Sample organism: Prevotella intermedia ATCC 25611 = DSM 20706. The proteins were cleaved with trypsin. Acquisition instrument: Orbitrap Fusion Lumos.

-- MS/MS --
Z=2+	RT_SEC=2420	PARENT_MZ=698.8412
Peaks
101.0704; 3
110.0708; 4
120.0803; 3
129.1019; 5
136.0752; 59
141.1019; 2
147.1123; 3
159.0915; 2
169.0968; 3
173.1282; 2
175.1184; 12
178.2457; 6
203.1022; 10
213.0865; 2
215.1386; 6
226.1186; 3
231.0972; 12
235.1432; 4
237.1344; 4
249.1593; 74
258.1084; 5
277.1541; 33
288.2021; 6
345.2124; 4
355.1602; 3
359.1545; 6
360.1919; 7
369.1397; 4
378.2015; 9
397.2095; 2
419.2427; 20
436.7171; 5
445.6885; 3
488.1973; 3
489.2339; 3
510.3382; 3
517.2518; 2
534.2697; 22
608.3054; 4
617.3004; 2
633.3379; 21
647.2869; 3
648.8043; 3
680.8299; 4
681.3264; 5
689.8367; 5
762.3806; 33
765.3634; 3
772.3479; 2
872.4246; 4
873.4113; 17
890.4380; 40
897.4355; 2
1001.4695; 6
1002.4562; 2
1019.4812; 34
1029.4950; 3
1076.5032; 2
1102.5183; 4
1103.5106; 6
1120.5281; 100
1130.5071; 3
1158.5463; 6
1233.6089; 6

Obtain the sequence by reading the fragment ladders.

Since the precursor at m/z 698.8412 has charge 2+, its neutral mass is 1395.668 Da.

We read the y series from the C-terminus, starting from water plus a proton (19.018):
y1 175.1184: +156.1006 = R
y2 288.2021: +113.0837 = L/I
y3 419.2427: +131.0406 = M
y4 534.2697: +115.0270 = D
y5 633.3379: +99.0682 = V
y6 762.3806: +129.0427 = E
y7 890.4380: +128.0574 = Q
y8 1019.4812: +129.0432 = E
y9 1120.5281: +101.0469 = T
y10 1233.6089: +113.0808 = L/I
What is left from the last y ion to MH+: 163.07 = Y

b series, reading in from the N-terminus, initial value a proton (1.007):
b2 277.1541: +276.1468 = a gap that may be L/I + Y (this step gives no order)
b3 378.2015: +101.0474 = T

Assigned peptide YLTEQEVDMLR, theoretical mass 1395.670 Da. The mass differences alone cannot distinguish L from I.

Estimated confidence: near certain
Assigned peaks: 175.12 [y1], 288.20 [y2], 419.24 [y3], 534.27 [y4], 633.34 [y5], 762.38 [y6], 890.44 [y7], 1019.48 [y8], 1120.53 [y9], 1233.61 [y10], 277.15 [b2], 378.20 [b3], 872.42 [y7-H2O], 873.41 [y7-NH3], 436.72 [y7-H2O²⁺], 1001.47 [y8-H2O], 1002.46 [y8-NH3], 1102.52 [y9-H2O], 1103.51 [y9-NH3], 608.31 [y10-H2O²⁺], 360.19 [b3-H2O], 489.23 [b4-H2O], 249.16 [a2], 689.84 [p-H2O²⁺], 203.10 [int(TE-CO)], 213.09 [int(TE-H2O)], 215.14 [int(LT)], 231.10 [int(TE)], 258.11 [int(EQ)], 359.15 [int(TEQ)], 488.20 [int(TEQE)], 101.07 [imm Q], 136.08 [imm Y]